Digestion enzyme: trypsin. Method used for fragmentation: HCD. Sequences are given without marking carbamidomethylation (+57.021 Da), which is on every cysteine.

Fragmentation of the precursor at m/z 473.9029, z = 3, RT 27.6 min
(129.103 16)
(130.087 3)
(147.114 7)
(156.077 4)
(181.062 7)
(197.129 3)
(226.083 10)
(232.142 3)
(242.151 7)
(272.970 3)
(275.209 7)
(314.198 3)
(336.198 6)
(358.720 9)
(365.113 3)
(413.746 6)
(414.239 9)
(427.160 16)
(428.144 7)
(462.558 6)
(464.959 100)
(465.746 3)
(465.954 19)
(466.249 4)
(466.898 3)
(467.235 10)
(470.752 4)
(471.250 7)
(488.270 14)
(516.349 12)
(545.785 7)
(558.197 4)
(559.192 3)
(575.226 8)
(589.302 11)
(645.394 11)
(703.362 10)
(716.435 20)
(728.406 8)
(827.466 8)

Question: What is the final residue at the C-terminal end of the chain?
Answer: Lysine, symbol K.

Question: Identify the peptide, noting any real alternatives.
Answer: QNSDMQAELQKK (prob. 99%)

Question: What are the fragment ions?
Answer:
* 147.11 = y1
* 275.21 = y2
* 516.35 = y4
* 645.39 = y5
* 716.44 = y6
* 358.72 = y6 2+
* 488.27 = y8 2+
* 545.79 = y9 2+
* 589.30 = y10 2+
* 129.10 = y1-H2O
* 130.09 = y1-NH3
* 314.20 = y5-H2O 2+
* 827.47 = y7-NH3
* 413.75 = y7-H2O 2+
* 414.24 = y7-NH3 2+
* 226.08 = b2-NH3
* 427.16 = b4-H2O
* 428.14 = b4-NH3
* 558.20 = b5-H2O
* 559.19 = b5-NH3
* 242.15 = LQ internal

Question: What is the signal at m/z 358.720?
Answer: m/z 358.720 is y6 2+: the last 6 residues (AELQKK), charge 2+.

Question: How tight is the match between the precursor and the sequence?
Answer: The deviation from the calculated m/z of 473.9014 is +3.2 ppm.

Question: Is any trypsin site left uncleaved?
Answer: 1 left uncut: after K11.